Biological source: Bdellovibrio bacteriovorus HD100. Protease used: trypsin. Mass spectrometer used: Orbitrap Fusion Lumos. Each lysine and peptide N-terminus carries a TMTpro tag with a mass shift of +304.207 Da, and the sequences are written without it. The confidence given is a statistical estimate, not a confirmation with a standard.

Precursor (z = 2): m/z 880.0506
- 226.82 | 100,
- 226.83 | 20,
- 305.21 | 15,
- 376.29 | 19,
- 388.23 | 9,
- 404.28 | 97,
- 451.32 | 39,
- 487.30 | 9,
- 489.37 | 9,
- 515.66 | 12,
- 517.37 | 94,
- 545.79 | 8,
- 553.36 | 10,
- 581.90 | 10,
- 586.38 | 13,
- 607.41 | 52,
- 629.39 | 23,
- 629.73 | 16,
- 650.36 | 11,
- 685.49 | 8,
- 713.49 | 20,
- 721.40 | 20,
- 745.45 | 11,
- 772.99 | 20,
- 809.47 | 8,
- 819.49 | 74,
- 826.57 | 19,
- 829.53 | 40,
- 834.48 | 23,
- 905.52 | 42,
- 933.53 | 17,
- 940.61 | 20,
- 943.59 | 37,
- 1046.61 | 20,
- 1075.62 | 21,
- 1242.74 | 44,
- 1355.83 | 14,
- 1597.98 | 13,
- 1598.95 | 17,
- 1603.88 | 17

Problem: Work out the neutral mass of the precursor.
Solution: Neutral mass: 1758.087 Da; formula: (m/z − 1.00728) × 2.

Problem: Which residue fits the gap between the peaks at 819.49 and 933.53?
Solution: For a gap of 114.04, the match is asparagine (N), with residue mass 114.04.

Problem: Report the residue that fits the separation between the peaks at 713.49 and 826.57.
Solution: Spacing 113.08 -> leucine or isoleucine (L/I), residue mass 113.08.

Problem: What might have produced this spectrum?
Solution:
- VIPVLNPDGVK, probability 99%

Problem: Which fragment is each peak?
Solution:
ion	m/z
whole tag	305.21
a1	376.29
b1	404.28
y1	451.32
a2	489.37
b2	517.37
y3	607.41
a4	685.49
b4	713.49
y5	819.49
b5	826.57
y6	933.53
b6	940.61
y7	1046.61
y9	1242.74
y10	1355.83
Further peaks fit a co-eluting peptide: RGVLKPGVELVEPTSGNTGIALAYVAAAR/4 at m/z 880.27, with y4 388.23, y5 487.30, y6 650.36, y7 721.40, y8 834.48, y9 905.52, y11 1075.62